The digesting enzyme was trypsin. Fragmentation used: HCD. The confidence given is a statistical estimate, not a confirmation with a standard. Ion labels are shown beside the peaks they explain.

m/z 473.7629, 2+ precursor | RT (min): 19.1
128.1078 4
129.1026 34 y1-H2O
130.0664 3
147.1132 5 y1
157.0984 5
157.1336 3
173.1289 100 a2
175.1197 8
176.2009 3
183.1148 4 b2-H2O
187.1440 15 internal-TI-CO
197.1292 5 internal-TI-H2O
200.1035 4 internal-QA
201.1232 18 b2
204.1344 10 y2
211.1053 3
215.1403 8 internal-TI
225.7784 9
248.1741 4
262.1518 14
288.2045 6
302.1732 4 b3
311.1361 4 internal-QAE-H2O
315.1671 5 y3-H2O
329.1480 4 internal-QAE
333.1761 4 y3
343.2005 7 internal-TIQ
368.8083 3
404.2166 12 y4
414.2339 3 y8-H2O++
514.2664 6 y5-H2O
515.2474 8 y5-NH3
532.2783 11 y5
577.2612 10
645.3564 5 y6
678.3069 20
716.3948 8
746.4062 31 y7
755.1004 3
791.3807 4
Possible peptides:
* TVTIQAEGK, probability 0.80
* LSTIQAADK, probability 0.15
More than one sequence is compatible with the scan.